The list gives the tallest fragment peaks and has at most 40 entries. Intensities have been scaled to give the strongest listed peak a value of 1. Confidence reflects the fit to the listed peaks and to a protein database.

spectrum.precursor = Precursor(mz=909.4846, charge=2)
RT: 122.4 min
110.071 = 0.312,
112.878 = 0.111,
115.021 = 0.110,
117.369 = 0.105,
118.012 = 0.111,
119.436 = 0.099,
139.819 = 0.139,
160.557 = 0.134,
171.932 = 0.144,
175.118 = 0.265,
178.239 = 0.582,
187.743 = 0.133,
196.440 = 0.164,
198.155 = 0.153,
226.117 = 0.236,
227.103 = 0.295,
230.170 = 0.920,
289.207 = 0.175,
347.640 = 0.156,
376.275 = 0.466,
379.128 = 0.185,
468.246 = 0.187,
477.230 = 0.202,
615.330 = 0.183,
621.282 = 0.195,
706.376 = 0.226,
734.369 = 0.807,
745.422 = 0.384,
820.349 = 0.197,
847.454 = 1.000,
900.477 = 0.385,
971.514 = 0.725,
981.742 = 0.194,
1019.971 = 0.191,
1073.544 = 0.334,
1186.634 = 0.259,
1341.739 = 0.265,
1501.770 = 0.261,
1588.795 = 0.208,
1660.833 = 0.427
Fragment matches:
y1	175.12
y6	745.42
y8	971.51
y12	1341.74
y13	1501.77
b2	477.23
b4	621.28
b5	734.37
b6	847.45
b8	1073.54
b9	1186.63
a1	289.21
a5	706.38
parent-18^2+	900.48
PE internal	227.10
PELQ internal	468.25
cleaved tag	230.17
Proposed sequence: [TMT6plex]-SC[Carbamidomethyl]GSLLPELQLSER [0.99]
PTMs: a TMT 6/10/11-plex tag on the N-terminus and carbamidomethylation on C2; Calculated mass: 1816.9556 Da; Precursor mass error: -0.5 ppm; Bond coverage: 8 of 13; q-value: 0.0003; Protein: PROP1-like PPR domain-containing protein (LRPPRC, A0ABI7XU63); Position in protein: 129-142; Organism: Felis catus; Stretches of unproven order: G3-S4, P7-E8, Q10-E13

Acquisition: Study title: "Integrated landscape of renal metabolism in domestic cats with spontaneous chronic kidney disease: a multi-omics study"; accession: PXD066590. organism=Felis catus. The sample: material: kidney medulla. Digestion was done with trypsin. Acquisition instrument: Orbitrap Fusion Lumos.